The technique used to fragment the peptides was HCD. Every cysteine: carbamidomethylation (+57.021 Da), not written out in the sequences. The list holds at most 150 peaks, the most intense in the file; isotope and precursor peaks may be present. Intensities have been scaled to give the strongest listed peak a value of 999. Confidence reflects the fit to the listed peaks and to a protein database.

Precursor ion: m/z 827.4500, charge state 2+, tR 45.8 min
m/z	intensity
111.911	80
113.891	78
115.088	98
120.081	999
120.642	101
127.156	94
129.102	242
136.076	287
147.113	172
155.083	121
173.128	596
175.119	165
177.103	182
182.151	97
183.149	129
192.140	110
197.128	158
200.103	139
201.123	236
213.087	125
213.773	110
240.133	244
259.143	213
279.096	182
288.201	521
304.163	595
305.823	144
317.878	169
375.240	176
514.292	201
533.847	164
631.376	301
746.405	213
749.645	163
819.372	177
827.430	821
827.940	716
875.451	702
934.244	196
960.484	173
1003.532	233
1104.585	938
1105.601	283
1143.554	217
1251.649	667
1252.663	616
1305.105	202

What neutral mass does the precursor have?
Applying (m/z − 1.00728) × 2 yields 1652.885 Da.

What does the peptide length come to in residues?
14 residues.

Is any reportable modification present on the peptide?
None to report.

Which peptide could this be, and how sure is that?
{"VGFVFTKEDLTEIR": "highly likely, 90%"}

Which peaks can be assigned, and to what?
{"120.081": "imm(F)", "1104.585": "y9", "875.451": "y7", "1251.649": "y10", "1252.663": "y10 isotope", "304.163": "b3", "288.201": "y2", "631.376": "y5", "129.102": "a2", "1003.532": "y8", "746.405": "y6", "175.119": "y1"}